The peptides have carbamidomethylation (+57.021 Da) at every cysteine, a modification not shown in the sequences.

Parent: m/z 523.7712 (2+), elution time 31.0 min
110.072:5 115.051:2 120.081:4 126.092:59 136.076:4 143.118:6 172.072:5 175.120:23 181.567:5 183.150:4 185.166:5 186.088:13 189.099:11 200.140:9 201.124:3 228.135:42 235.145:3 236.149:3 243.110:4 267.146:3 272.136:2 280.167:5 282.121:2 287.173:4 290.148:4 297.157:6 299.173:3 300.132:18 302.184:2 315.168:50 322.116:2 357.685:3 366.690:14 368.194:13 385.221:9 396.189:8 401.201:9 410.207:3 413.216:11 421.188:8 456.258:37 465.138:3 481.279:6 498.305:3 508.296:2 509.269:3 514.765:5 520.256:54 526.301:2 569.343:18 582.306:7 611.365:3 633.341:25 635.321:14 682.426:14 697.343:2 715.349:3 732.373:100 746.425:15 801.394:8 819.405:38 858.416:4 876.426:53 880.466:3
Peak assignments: y1 175.120 | y2 290.148 | y3 421.188 | y5 635.321 | y6 732.373 | y6++ 366.690 | y7 819.405 | y7++ 410.207 | y8 876.426 | b2 228.135 | b3 315.168 | y2-H2O 272.136 | y6-NH3 715.349 | y6-H2O++ 357.685 | y7-H2O 801.394 | y7-H2O++ 401.201 | y8-H2O 858.416 | b3-H2O 297.157 | a1 143.118 | a2 200.140 | a3 287.173 | precursor-H2O++ 514.765 | imm. K(ac)-NH3 126.092
Interpretation: K[Acetyl]GSPLTMDR
How sure: 99%
Modified residues: acetylation on K1 | Bonds covered: 7 of 8 | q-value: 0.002 | Protein match: Actin-related protein 2/3 complex subunit 2 (ARC35, P53731) | Species: Saccharomyces cerevisiae | Neutral mass: 1045.528 Da | Order not shown by the fragments: L5-T6

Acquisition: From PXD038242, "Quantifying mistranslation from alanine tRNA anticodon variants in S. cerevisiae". This one is from Saccharomyces cerevisiae. Proteins were subjected to digestion with trypsin. Spectra from Orbitrap Eclipse, fragmentation method HCD.